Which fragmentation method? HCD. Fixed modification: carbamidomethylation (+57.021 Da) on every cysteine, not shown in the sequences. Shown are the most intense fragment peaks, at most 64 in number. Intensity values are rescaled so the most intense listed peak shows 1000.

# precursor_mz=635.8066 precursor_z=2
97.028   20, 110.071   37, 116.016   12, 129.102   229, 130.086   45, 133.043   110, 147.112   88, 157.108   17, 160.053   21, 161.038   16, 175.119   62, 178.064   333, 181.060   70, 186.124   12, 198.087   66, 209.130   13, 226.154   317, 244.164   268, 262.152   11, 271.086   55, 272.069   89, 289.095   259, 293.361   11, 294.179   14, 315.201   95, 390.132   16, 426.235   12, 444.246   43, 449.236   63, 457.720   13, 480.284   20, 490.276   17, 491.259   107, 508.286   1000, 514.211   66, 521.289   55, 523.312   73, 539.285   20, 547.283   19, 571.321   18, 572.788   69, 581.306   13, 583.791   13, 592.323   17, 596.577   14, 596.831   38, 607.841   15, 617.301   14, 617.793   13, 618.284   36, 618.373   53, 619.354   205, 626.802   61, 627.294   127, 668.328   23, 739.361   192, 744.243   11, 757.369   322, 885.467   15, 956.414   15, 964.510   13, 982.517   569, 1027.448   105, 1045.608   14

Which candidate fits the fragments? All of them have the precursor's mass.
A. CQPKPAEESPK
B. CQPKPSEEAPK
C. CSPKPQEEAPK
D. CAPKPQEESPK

Answer: B

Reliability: 99%
Interpreted peaks:
y1 147.112
y2 244.164
y3 315.201
y4 444.246
y7 757.369
y8 885.467
y9 982.517
b2 289.095
b8 956.414
b9 1027.448
y1-18 129.102
y1-17 130.086
y2-18 226.154
y4-18 426.235
y7-18 739.361
y9-18 964.510
y10-17(2+) 547.283
b2-18 271.086
b2-17 272.069
a1 133.043
precursor-18(2+) 626.802
precursor-17(2+) 627.294
int PSEEA 514.211
int PKPSEE 668.328